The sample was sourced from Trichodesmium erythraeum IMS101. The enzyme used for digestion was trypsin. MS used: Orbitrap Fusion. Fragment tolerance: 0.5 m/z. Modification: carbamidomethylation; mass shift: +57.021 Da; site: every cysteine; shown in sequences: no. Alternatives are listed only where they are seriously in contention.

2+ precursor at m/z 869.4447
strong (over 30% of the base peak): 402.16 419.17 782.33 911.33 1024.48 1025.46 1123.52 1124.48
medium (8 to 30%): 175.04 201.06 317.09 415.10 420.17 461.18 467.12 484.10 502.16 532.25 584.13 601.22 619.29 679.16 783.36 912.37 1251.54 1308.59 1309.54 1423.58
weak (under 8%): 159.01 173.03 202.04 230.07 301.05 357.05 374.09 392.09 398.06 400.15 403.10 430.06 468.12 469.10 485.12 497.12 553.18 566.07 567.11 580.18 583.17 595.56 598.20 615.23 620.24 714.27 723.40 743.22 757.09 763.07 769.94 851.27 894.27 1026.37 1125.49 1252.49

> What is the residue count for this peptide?
15 residues.

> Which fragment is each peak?
175.04: y1 | 419.17: y3 | 532.25: y4 | 619.29: y5 | 782.33: y6 | 911.33: y7 | 1024.48: y8 | 1123.52: y9 | 1251.54: y10 | 1308.59: y11 | 1423.58: y12 | 201.06: b2 | 430.06: b4 | 615.23: b6 | 714.27: b7 | 601.22: y5-H2O | 894.27: y7-NH3 | 553.18: y9-H2O 2+ | 469.10: b5-H2O | 598.20: b6-NH3 | 173.03: a2 | 402.16: a4 or y3-NH3 | 420.17: y3 iso1 | 620.24: y5 iso1 | 783.36: y6 iso1 | 912.37: y7 iso1 | 1025.46: y8 iso1 | 1124.48: y9 iso1 | 1252.49: y10 iso1 | 1309.54: y11 iso1

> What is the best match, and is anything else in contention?
ISNDGQVIEYSIPFR, 99%

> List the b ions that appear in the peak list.
b2, b4, b6 and b7.